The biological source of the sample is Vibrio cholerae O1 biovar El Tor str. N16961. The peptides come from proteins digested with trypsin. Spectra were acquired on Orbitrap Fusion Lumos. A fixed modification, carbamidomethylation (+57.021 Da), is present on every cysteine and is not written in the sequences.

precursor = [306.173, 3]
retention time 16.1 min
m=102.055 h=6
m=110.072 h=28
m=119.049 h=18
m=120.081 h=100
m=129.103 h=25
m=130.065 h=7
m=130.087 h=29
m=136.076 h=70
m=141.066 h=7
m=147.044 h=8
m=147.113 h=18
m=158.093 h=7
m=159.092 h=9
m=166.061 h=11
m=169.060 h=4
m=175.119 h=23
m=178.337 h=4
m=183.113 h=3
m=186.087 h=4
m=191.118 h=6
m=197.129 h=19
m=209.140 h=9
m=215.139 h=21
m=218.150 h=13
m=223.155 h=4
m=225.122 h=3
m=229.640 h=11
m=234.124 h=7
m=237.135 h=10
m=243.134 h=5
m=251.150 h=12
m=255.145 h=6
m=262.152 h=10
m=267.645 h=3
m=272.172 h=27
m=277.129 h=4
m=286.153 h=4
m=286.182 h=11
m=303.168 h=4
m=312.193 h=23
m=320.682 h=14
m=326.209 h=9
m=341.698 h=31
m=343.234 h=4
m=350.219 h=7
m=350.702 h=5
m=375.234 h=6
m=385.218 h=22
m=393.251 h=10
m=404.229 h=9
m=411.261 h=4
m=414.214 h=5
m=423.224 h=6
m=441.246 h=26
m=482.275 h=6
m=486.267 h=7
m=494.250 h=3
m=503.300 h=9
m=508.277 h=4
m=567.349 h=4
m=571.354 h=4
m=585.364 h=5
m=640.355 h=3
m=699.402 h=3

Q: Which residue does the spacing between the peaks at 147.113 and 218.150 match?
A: A gap of 71.037 fits alanine (A), residue mass 71.037.

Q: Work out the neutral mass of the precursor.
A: A neutral mass of 915.497 Da follows from (m/z − 1.00728) × 3.

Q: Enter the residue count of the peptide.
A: Residues: 7.

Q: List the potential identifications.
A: YIHVWAK
Assignment confidence: 0.99
Other possibilities: none in contention

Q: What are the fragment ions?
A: 110.072: immonium H, 129.103: y1-H2O, 130.087: y1-NH3, 136.076: immonium Y, 147.113: y1, 159.092: immonium W, 218.150: y2, 320.682: y5²⁺, 350.219: int IHV, 404.229: y3, 414.214: b3, 486.267: y4-NH3, 494.250: int HVWA, 503.300: y4, 640.355: y5

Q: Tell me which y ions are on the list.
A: y1, y2, y3, y4 and y5.

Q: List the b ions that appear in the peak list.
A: b3.